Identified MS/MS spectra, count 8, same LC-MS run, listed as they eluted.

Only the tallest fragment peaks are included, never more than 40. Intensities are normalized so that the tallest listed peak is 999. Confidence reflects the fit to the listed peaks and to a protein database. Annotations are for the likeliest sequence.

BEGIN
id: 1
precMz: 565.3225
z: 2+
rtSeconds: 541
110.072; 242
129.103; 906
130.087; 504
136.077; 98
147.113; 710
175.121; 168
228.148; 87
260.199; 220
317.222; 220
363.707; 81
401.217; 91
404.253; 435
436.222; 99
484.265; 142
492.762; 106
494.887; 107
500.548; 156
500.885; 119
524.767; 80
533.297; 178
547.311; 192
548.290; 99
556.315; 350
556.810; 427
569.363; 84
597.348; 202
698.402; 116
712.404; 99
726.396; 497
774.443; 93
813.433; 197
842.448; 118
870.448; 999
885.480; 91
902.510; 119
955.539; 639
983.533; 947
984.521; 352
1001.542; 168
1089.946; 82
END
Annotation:
870.448  b8+
983.533  b9+
129.103  y1-H2O+
147.113  y1+
955.539  a9+
130.087  y1-NH3+
726.396  b6+
404.253  y4+
556.810  precursor-NH3++
556.315  precursor-H2O++
317.222  y3+
260.199  y2+
597.348  b5+
813.433  b7+
533.297  y5+
484.265  b4+
902.510  y8+
698.402  a6+
774.443  y7+
885.480  y8-NH3+
228.148  b2+
363.707  b6++
Suggested sequence: ARQQIESGLK - 0.99
Error: +4.7 ppm; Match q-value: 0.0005

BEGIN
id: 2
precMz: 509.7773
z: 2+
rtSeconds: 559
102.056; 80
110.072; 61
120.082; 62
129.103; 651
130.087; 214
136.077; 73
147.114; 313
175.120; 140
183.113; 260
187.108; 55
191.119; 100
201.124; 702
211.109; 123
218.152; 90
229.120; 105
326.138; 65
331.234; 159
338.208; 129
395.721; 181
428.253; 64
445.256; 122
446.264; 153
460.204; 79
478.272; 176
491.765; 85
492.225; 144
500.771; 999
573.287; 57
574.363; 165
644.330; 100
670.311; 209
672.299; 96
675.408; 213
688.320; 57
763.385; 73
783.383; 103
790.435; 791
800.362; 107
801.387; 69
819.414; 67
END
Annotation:
500.771  precursor-H2O++
790.435  y7+
201.124  a2+
129.103  y1-H2O+
147.114  y1+
130.087  y1-NH3+
675.408  y6+
670.311  b6-H2O+
395.721  y7++
574.363  y5+
331.234  y3+
446.264  y4+
338.208  y6++
211.109  b2-H2O+
445.256  y8++
229.120  b2+
218.152  y2+
102.056  a1+
460.204  internal-DTKD
326.138  b3-H2O+
428.253  y4-H2O+
573.287  b5+
688.320  b6+
Suggested sequence: EVDTKDLAK - 0.99
Error: +5.7 ppm; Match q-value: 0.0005

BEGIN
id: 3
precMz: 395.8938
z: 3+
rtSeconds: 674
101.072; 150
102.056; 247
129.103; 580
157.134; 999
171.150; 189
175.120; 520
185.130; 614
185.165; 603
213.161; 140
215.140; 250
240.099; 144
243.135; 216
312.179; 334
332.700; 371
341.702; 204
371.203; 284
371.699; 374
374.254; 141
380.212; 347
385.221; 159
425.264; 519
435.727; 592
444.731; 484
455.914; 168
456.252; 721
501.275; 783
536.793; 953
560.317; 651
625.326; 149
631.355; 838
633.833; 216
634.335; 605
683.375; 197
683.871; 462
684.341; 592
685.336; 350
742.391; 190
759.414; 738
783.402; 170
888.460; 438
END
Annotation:
157.134  a2+
536.793  y10++
631.355  y6+
501.275  y9++
759.414  y7+
560.317  y5+
185.130  b2+
435.727  y8-H2O++
175.120  y1+
444.731  y8++
888.460  y8+
371.699  y7-NH3++
380.212  y7++
371.203  y7-H2O++
215.140  internal-LE-CO
102.056  immonium E
243.135  internal-LE
683.375  b7+
742.391  y7-NH3+
101.072  immonium Q
374.254  y3+
Suggested sequence: IALEQAGEKAR - 0.99
Error: +6.9 ppm; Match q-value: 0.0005

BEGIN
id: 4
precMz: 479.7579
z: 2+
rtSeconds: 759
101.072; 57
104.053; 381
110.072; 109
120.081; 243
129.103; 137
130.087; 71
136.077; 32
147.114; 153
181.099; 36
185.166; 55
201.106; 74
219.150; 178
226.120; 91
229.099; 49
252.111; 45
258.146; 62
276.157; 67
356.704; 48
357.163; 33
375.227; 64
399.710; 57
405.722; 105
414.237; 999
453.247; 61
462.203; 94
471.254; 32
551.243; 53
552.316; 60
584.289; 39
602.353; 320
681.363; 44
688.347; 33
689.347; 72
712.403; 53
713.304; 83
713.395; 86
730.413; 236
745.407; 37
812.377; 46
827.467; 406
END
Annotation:
414.237  y8++
827.467  y8+
104.053  immonium M
602.353  y6+
730.413  y7+
147.114  y1+
129.103  y1-H2O+
405.722  y8-NH3++
226.120  internal-PQ
201.106  a2+
130.087  y1-NH3+
276.157  y2+
375.227  y3+
258.146  y2-H2O+
453.247  internal-PQGGI
552.316  internal-PQGGIV
101.072  immonium Q
712.403  y7-H2O+
229.099  b2+
356.704  y7-H2O++
584.289  b6+
357.163  b3+
Suggested sequence: MPQGGIVEK - 0.99
Error: +6.1 ppm; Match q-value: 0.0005

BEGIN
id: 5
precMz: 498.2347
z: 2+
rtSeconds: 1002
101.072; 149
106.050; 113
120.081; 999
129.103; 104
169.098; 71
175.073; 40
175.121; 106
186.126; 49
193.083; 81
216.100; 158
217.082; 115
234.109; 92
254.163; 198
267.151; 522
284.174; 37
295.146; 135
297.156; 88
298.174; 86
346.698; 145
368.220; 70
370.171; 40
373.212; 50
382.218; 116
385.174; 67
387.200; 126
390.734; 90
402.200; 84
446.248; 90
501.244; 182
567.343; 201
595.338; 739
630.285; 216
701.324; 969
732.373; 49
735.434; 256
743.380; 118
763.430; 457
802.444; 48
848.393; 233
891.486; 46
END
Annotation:
120.081  immonium F
701.324  y6+
267.151  a2+
848.393  y7+
630.285  y5+
501.244  y4+
295.146  b2+
387.200  y3+
175.121  y1+
370.171  y3-NH3+
Suggested sequence: FFAENPDR - 0.99
Error: +4.0 ppm; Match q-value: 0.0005

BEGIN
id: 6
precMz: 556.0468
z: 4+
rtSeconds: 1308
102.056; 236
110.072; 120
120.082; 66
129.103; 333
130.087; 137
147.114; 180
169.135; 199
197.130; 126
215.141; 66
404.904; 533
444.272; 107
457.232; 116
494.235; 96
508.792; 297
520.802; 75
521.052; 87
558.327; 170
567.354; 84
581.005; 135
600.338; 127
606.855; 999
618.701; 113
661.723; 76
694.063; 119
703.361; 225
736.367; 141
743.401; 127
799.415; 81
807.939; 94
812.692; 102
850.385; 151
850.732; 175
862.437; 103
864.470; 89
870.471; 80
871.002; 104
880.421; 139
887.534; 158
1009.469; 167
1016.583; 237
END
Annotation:
606.855  y11++
404.904  y11+++
129.103  y1-H2O+
508.792  y9++
1016.583  y9+
102.056  immonium E
703.361  y19+++
169.135  internal-PV-CO
147.114  y1+
558.327  y10++
1009.469  b9+
887.534  y8+
736.367  b6+
880.421  b8+
130.087  y1-NH3+
743.401  y14++
197.130  internal-PV
110.072  immonium H
444.272  y8++
494.235  b4+
807.939  y15++
864.470  y16++
799.415  y15-NH3++
Suggested sequence: LNEHLESGEPVEGTVREVVK - 0.90
Error: +8.8 ppm; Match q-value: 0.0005

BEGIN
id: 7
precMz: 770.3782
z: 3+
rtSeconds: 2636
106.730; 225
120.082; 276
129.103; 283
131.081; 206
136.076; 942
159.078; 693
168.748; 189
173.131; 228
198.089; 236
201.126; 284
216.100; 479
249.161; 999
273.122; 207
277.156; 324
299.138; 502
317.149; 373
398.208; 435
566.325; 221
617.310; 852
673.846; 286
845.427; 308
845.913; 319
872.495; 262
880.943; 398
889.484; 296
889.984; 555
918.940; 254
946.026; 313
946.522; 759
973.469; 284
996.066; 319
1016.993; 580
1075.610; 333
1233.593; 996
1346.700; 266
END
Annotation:
249.161  a2+
1233.593  y10+
136.076  immonium Y
617.310  y10++
1016.993  y18++
880.943  y15++
277.156  b2+
845.427  y14++
673.846  y11++
201.126  internal-LS
973.469  y17++
1346.700  y11+
173.131  internal-LS-CO
273.122  internal-SGQ
Suggested sequence: YLSGQADLDLPMEEAEKLMR - 0.90
Error: +2.1 ppm; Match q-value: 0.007

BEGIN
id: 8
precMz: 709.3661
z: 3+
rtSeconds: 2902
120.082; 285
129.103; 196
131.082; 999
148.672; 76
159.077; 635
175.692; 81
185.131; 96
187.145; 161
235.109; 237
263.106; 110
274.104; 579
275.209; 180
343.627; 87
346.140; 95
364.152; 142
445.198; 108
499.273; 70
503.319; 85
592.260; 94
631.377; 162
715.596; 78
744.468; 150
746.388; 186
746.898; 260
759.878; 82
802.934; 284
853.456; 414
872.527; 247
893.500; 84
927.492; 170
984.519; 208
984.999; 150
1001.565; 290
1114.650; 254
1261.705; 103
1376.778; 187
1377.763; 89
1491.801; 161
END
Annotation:
131.082  a2+
159.077  b2+
274.104  b3+
853.456  y14++
1001.565  y8+
120.082  immonium F
802.934  y13++
1114.650  y9+
872.527  y7+
984.519  y16++
129.103  y1-H2O+
746.388  y12++
275.209  y2+
631.377  y5+
744.468  y6+
364.152  internal-DFT
1261.705  y10+
346.140  internal-DFT-H2O
503.319  y4+
Suggested sequence: SADFTLDDFLEQLQEVKK - 0.99
Error: +8.7 ppm; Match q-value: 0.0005

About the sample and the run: Taxonomy: Desulfofundulus sp. TPOSR. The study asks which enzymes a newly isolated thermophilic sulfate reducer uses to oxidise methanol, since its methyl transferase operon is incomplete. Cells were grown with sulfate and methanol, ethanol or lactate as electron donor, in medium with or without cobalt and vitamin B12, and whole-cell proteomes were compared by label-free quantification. Sample conditions: strain: TPOSR (DSM 110707); genome: GCF_011393055.1; material: cells; time: mid-exponential phase. The peptides result from digestion with trypsin. Recorded with HCD fragmentation (instrument: Orbitrap Exploris 480).